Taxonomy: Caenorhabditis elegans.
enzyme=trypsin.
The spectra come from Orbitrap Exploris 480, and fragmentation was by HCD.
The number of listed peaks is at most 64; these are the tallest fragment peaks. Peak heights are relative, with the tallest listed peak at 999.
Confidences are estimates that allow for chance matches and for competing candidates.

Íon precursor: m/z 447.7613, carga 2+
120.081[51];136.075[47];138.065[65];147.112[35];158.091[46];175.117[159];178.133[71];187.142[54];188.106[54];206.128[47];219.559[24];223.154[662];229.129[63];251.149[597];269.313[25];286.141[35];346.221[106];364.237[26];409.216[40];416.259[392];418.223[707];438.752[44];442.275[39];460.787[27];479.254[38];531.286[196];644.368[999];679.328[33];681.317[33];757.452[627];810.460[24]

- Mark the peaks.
  y1-17 158.091; y1 175.117; a2 223.154; y2-17 229.129; b2 251.149; internal IDG 286.141; b3-18 346.221; y4 416.259; precursor-18^2 438.752; b4 479.254; y5 531.286; y6 644.368; y7 757.452

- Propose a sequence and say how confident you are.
  HLIDGIAR
Probability: 0.99

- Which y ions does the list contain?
  y1, y4, y5, y6 and y7.

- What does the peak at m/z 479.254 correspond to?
  What appears at m/z 479.254 is b4, namely the first 4 residues (HLID), charge 1+.

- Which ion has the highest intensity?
  m/z 644.368 is identified as y6, representing the last 6 residues (IDGIAR), charge 1+.

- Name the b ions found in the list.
  b2 and b4.